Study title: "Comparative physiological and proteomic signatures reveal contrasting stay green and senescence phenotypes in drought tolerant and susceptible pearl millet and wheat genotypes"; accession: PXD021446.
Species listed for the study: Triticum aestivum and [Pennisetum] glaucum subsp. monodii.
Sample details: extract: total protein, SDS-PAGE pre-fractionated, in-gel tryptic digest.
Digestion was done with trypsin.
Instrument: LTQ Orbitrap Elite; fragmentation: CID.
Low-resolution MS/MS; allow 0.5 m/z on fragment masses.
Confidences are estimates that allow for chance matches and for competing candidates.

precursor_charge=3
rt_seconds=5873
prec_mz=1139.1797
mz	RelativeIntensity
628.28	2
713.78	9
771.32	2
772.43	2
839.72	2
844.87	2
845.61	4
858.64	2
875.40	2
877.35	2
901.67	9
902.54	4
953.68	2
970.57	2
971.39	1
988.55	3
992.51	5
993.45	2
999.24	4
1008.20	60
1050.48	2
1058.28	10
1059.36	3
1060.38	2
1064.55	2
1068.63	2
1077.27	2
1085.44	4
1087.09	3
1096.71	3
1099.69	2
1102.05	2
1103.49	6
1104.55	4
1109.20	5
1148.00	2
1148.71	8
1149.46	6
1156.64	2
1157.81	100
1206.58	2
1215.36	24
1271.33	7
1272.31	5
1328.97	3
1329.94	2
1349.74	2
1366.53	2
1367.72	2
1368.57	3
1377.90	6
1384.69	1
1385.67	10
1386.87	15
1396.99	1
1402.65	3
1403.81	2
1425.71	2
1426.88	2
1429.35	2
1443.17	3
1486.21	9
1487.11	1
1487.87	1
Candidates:
#1 NGDGTSLNDLDPTTPDNFDRN[Deamidated]YFTNLEVNR: 0.35
#2 NGDGTSLNDLDPTTPDNFDRNYFTN[Deamidated]LEVNR: 0.25
#3 NGDGTSLNDLDPTTPDNFDRNYFTNLEVN[Deamidated]R: 0.25
Localization is not certain.
Peak identities (best match): [(992.51, "y(8)"), (1426.88, "y(11)"), (713.78, "y(11) 2+"), (1008.20, "y(16) 2+"), (1058.28, "y(17) 2+"), (1109.20, "y(18) 2+"), (1157.81, "y(19) 2+"), (1215.36, "y(20) 2+"), (1486.21, "y(25) 2+"), (628.28, "b(7)-NH3"), (1085.44, "b(11)-NH3"), (993.45, "y(8) 13C")]